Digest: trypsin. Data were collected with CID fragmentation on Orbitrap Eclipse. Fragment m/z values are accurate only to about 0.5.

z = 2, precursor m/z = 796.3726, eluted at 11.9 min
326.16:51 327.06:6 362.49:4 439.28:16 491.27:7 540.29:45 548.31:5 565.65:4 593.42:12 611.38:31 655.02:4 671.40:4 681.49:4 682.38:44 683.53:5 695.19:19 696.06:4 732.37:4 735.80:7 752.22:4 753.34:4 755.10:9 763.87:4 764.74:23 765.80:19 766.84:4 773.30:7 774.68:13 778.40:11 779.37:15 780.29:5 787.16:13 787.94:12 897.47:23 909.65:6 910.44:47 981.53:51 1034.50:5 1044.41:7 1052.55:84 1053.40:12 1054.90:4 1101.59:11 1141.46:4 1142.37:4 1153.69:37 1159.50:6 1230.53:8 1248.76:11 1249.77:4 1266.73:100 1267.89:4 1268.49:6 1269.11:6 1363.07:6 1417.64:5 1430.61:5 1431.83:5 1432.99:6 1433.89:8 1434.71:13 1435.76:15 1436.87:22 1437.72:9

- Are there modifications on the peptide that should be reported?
  Modified: yes (a TMTpro tag on the N-terminus, oxidation on M4 and trioxidation on C11).

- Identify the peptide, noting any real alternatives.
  {"(+304.21)-GEGM(+15.99)SQAATIC(+47.98)R": "90%"}

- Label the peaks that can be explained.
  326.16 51 y2
327.06 6 none
362.49 4 none
439.28 16 y3
491.27 7 b2
540.29 45 y4
548.31 5 b3
565.65 4 none
593.42 12 y5-H2O
611.38 31 y5
655.02 4 none
671.40 4 none
681.49 4 none
682.38 44 y6
683.53 5 y6+i
695.19 19 none
696.06 4 none
732.37 4 none
735.80 7 none
752.22 4 none
753.34 4 none
755.10 9 none
763.87 4 none
764.74 23 none
765.80 19 none
766.84 4 none
773.30 7 none
774.68 13 none
778.40 11 none
779.37 15 none
780.29 5 none
787.16 13 none
787.94 12 none
897.47 23 y8
909.65 6 none
910.44 47 b6
981.53 51 b7
1034.50 5 b8-H2O
1044.41 7 y9
1052.55 84 b8
1053.40 12 b8+i
1054.90 4 none
1101.59 11 y10
1141.46 4 none
1142.37 4 none
1153.69 37 b9
1159.50 6 none
1230.53 8 y11
1248.76 11 b10-H2O
1249.77 4 none
1266.73 100 b10
1267.89 4 b10+i
1268.49 6 none
1269.11 6 none
1363.07 6 none
1417.64 5 b11
1430.61 5 none
1431.83 5 none
1432.99 6 none
1433.89 8 none
1434.71 13 none
1435.76 15 none
1436.87 22 none
1437.72 9 none

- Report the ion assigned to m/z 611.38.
  The peak at m/z 611.38 comes from y5, that is, the last 5 residues (ATICR), charge 1+.

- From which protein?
  Fumarylacetoacetase (Fah, P35505), residues 305 to 316.

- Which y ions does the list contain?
  y2, y3, y4, y5, y6, y8, y9, y10 and y11.

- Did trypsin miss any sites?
  No missed cleavages.